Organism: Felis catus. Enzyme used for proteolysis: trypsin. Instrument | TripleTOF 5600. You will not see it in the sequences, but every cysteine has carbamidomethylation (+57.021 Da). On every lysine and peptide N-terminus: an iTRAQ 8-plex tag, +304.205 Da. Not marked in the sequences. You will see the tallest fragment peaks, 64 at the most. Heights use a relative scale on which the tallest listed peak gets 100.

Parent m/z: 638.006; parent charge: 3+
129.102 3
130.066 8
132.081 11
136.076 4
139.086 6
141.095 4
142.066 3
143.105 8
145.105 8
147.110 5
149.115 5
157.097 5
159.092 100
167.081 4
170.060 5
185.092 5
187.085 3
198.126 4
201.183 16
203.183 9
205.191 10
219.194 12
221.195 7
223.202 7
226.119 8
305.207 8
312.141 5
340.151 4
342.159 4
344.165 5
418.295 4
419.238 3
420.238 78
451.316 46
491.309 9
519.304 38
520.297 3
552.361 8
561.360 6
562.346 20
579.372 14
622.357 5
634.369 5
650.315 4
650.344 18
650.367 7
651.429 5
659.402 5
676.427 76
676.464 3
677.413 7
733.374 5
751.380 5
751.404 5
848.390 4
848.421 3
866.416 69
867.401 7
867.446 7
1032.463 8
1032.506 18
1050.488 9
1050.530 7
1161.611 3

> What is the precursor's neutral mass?
Subtract 1.00728 from the m/z and multiply the result by 3: 1910.996 Da.

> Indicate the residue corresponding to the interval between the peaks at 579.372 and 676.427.
The spacing comes out at 97.055. That corresponds to proline (P), residue mass 97.053.

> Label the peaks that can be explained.
y1 at 451.316 | y2 at 579.372 | y3 at 676.427 | y7 at 1161.611 | b1 at 420.238 | b2 at 519.304 | b3 at 650.344 | b5 at 866.416 | y2-H2O at 561.360 | y2-NH3 at 562.346 | y3-NH3 at 659.402 | b4-H2O at 733.374 | a2 at 491.309 | PS-CO internal at 157.097 | PS-H2O internal at 167.081 | PS internal at 185.092 | PQ internal at 226.119 | W immonium at 159.092

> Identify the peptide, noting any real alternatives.
DVMTDPSWPQK
Conf.: confident
Next best: nothing close

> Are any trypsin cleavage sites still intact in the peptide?
No, none.

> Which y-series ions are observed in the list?
y1, y2, y3 and y7.

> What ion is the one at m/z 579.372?
The ion y2 gives the peak at m/z 579.372; it corresponds to the last 2 residues (QK), charge 1+.

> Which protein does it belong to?
Collagen type XV alpha 1 chain (COL15A1, A0ABI7WW93), residues 1329 to 1339.